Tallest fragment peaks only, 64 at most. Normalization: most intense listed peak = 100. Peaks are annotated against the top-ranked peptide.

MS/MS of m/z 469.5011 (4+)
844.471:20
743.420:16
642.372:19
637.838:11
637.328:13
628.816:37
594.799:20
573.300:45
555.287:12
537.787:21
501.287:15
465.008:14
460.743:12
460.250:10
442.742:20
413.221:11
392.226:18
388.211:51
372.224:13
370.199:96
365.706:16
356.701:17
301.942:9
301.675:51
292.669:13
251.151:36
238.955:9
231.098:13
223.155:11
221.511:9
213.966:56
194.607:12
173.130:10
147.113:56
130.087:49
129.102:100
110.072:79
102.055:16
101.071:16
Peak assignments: y1-H2O at 129.102, b3-H2O at 370.199, immonium H at 110.072, y1 at 147.113, b3 at 388.211, b5^2+ at 301.675, y1-NH3 at 130.087, y10^2+ at 573.300, y11-NH3^2+ at 628.816, b2 at 251.151, y9^2+ at 537.787, y7 at 844.471, b8-H2O^2+ at 442.742, y5 at 642.372, b6-H2O^2+ at 356.701, b6^2+ at 365.706, immonium E at 102.055, y6 at 743.420, immonium Q at 101.071, b4 at 501.287, y11^2+ at 637.328, internal TE at 231.098, b5-H2O^2+ at 292.669, b3^2+ at 194.607, a2 at 223.155, internal TTTR at 460.250
ID: HIHITQATETTTTRHK
Conf.: very high, 99%
Lower-ranked matches: nothing close
Elemental formula: C79H131N27O26; Mass error: -0.3 ppm; Explained intensity: 81%; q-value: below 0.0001; Protein: Clathrin interactor 1 (Clint1, Q99KN9); Protein positions: 269-284; Organism: Mus musculus

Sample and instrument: The sample originates from Mus musculus. Sample conditions: strain: C57BL/10J; extract: SDS lysate, MED FASP LysC and trypsin digest. The proteins had been digested by trypsin. The peptide ions were fragmented by HCD; the mass spectrometer was Q Exactive HF.